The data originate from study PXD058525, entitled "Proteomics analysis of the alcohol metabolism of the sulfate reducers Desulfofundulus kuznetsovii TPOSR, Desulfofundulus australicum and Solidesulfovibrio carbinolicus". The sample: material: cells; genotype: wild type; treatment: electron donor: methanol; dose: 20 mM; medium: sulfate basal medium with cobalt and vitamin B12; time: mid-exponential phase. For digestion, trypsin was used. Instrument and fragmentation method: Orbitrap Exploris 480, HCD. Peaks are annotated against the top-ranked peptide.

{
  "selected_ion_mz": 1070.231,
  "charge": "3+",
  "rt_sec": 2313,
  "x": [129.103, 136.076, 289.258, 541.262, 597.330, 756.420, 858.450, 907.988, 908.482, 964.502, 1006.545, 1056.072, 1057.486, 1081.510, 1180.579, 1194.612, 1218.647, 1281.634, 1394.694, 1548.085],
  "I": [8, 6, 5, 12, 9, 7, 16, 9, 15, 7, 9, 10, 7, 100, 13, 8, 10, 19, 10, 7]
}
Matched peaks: y9+ = 1081.510; y9++ = 541.262; y10+ = 1180.579; y11+ = 1281.634; y12+ = 1394.694; b7+ = 756.420; b11+ = 1218.647; b16++ = 858.450; b17++ = 907.988; b19-NH3++ = 1006.545; b20-NH3++ = 1056.072; int PVTEAV = 597.330; imm Y = 136.076; b17++ isotope = 908.482
Match: LKKDAEAYLGEPVTEAVITVPAYFNDAQR, 90%
Modified residues: none; Theoretical neutral mass: 3207.6452 Da; Bonds covered: 7 of 28; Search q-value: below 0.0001; Precursor neutral mass: 3207.671 Da